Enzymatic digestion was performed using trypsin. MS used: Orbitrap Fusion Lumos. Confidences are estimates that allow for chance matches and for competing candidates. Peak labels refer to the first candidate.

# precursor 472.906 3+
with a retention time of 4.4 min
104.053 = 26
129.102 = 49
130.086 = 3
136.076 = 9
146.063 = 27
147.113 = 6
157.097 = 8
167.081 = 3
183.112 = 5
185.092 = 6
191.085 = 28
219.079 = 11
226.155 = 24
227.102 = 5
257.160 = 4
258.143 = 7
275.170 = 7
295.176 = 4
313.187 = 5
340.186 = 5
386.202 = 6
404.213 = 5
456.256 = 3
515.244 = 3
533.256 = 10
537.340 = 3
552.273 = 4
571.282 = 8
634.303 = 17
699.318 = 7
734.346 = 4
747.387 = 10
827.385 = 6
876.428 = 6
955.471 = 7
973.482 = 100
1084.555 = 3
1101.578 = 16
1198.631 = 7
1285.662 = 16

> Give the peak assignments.
y1 +K = 147.113 | y2 +Q = 275.170 | y3 +E = 404.213 | y4 +E = 533.256 | y5 +T = 634.303 | y6 +L = 747.387 | y7 +E = 876.428 | y8 +P = 973.482 | y9 +K = 1101.578 | y10 +P = 1198.631 | y11 +S = 1285.662 | b2 +MS = 219.079 | y1-H2O = 129.102 | y1-NH3 = 130.086 | y2-H2O = 257.160 | y2-NH3 = 258.143 | y3-H2O = 386.202 | y4-H2O = 515.244 | y8-H2O = 955.471 | y9-NH3 = 1084.555 | a2 = 191.085 | internal-SP-CO = 157.097 | internal-SP-H2O = 167.081 | internal-SP = 185.092 | internal-PK = 226.155 | internal-PE = 227.102 | internal-SPK-H2O = 295.176 | internal-SPK = 313.187 | internal-PEL = 340.186 | internal-PELTEE = 699.318 | Imm-M = 104.053

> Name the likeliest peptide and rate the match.
MSPKPELTEEQK [99%]

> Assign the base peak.
m/z 973.482 is identified as y8, representing the last 8 residues (PELTEEQK), charge 1+.

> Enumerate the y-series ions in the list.
y1, y2, y3, y4, y5, y6, y7, y8, y9, y10 and y11.

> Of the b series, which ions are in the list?
b2.

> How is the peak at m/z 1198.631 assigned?
At m/z 1198.631 the ion is y10, which denotes the last 10 residues (PKPELTEEQK), charge 1+.